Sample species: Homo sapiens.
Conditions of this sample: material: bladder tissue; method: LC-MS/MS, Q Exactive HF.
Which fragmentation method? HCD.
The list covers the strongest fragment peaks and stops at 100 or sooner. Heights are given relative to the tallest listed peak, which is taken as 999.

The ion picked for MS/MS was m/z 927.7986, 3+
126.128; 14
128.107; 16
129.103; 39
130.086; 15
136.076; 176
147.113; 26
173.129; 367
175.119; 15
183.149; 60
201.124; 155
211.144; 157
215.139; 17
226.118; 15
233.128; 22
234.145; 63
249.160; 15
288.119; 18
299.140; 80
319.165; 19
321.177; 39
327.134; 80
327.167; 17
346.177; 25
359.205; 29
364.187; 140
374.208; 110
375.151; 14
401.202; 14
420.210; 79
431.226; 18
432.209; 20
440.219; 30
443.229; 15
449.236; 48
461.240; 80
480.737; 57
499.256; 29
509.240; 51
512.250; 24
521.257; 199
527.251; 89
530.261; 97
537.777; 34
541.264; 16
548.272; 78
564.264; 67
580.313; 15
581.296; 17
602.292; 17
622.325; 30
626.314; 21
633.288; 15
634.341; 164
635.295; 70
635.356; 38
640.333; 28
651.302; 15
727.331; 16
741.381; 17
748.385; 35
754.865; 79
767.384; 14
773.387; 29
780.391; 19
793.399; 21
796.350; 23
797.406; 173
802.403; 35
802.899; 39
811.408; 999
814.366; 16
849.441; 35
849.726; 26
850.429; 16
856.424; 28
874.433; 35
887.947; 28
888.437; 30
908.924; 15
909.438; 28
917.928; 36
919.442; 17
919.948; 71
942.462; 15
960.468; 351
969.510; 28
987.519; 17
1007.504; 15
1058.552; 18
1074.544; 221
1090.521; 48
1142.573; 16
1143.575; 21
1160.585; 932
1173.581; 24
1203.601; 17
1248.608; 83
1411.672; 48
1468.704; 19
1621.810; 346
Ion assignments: y1-H2O (129.103) | y1-NH3 (130.086) | Y immonium (136.076) | y1 (147.113) | a2 (201.124) | int(IT) (215.139) | y2 (234.145) | int(TGE) (288.119) | int(YY-CO) (299.140) | int(YY) (327.134) | int(SIY-H2O) (346.177) | int(SIY) (364.187) | int(TGES) (375.151) | int(ITGE) (401.202) | y4 (420.210) | int(IYY) (440.219) | y8^2 (480.737) | y5 (521.257) | int(SIYY) (527.251) | int(YYIT) (541.264) | y6 (634.341) | y7 (797.406) | b13-NH3^2 (802.899) | y8-H2O (942.462) | y8 (960.468) | b17^2 (1074.544) | y10-H2O (1142.573) | y10-H2O 13C (1143.575) | y10 (1160.585)
Top hit: VEEYVSRMKEIQ[Deamidated]KSIYYITGESK
Probability: 90%
PTMs: deamidation on Q12
Organism: Homo sapiens